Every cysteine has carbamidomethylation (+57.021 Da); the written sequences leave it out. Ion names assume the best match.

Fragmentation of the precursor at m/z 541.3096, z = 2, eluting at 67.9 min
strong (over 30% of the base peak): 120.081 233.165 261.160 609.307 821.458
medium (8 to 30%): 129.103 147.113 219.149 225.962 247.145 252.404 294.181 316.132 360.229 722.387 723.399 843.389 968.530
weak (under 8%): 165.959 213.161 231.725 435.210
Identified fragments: y5 609.31, a2 233.17, b2 261.16, y7 821.46, imm F 120.08, y6 722.39, b3 360.23, y8 968.53, y2 294.18, internal-PSM 316.13, y1-H2O 129.10, internal-FV-CO 219.15, internal-FV 247.15, y1 147.11, internal-VI 213.16
First choice: IFVIPSMFK 99%
Modified residues: none
Molecular formula: C54H84N10O11S
Calculated mass: 1080.6042 Da
Explained intensity: 88%
Bond coverage: 6 of 8
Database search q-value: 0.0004
Precursor neutral mass: 1080.605 Da
Order taken from the database: P5-M7

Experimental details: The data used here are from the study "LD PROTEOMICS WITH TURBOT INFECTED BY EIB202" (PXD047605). The sample was sourced from Scophthalmus maximus. Sample conditions: material: liver lipid droplets; time: 48 hours post-injection; treatment: PBS injection (control). Digestion of the proteins employed trypsin. Instrument: Q Exactive HF, HCD.